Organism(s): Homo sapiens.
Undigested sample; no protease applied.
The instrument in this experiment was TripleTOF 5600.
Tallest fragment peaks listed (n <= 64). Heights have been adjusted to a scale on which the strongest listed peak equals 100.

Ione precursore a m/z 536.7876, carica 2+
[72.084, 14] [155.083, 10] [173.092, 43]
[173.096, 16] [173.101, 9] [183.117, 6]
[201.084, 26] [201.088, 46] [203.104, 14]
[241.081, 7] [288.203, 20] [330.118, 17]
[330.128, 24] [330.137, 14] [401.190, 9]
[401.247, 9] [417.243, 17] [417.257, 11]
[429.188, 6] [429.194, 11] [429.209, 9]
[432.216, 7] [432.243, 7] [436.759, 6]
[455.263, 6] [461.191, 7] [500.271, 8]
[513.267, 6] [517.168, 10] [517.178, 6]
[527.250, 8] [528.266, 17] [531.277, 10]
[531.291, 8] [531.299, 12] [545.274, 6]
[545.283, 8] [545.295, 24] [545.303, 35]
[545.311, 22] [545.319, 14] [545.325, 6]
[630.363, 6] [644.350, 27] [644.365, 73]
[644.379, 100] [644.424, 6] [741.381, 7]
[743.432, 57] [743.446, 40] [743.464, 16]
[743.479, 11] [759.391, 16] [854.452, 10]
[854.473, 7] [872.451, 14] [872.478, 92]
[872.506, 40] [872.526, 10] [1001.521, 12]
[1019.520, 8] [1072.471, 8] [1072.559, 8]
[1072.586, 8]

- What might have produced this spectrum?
  AEEVVQERI (confidence 99%)

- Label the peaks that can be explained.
  644.379 y5, 872.478 y7, 201.088 b2, 173.092 a2, 743.446 y6, 545.303 y4, 330.128 b3, 288.203 y2, 528.266 b5, 417.243 y3, 1001.521 y8, 429.194 b4, 1072.559 prec, 500.271 a5, 854.473 y7-H2O